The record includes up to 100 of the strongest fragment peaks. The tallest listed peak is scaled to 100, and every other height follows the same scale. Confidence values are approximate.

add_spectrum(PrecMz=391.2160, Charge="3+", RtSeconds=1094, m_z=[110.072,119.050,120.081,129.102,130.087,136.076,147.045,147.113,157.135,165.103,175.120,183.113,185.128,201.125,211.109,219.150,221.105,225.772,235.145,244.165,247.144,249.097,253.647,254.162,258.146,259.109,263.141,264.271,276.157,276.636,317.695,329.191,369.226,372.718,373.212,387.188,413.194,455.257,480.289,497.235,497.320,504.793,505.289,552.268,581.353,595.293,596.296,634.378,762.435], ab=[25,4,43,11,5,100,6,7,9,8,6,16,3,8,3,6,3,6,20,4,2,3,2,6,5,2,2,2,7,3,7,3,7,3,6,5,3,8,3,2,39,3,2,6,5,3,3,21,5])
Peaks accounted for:
136.076 → immonium Y
120.081 → immonium F
497.320 → y4
110.072 → immonium H
634.378 → y5
235.145 → a2
129.102 → y1-H2O
455.257 → y7^2+
147.113 → y1
317.695 → y5^2+
373.212 → y6-NH3^2+
219.150 → int. VF-CO
254.162 → int. PR
130.087 → y1-NH3
762.435 → y6
244.165 → y2
480.289 → y4-NH3
504.793 → y8^2+
413.194 → int. FQH
247.144 → int. VF
263.141 → b2
Plausible peptides:
* YVFQHPRPK, confident
Mods: none | Calculated monoisotopic mass: 1170.6298 Da | Precursor error: -3.1 ppm | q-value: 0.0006 | Precursor neutral mass: 1170.626 Da | Order not shown by the fragments: P6-R7

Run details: Enzymatic digestion was performed using trypsin. Dissociation method: HCD.